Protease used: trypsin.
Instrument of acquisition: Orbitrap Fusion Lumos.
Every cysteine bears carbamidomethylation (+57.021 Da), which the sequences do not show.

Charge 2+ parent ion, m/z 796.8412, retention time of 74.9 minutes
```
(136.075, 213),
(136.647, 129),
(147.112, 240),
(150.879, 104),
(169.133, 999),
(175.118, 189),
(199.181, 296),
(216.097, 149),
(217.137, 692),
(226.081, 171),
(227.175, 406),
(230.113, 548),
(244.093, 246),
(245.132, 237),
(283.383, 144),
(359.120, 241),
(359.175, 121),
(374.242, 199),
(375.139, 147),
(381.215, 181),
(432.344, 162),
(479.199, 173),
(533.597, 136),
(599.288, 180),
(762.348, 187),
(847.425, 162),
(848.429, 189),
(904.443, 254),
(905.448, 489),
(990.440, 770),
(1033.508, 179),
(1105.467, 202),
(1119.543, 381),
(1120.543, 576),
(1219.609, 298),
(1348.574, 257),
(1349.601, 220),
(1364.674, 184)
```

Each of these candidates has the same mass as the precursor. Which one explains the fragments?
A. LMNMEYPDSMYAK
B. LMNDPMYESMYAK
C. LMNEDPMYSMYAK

C: LMNEDPMYSMYAK.

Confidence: very strong
Fragment ions: 147.112 = y1 +K; 381.215 = y3 +YA; 599.288 = y5 +SM; 762.348 = y6 +Y; 990.440 = y8 +PM; 1105.467 = y9 +D; 1348.574 = y11 +NE; 245.132 = b2 +LM; 359.175 = b3 +N; 217.137 = a2; 359.120 = int NED; 479.199 = int PMYS; 136.075 = imm Y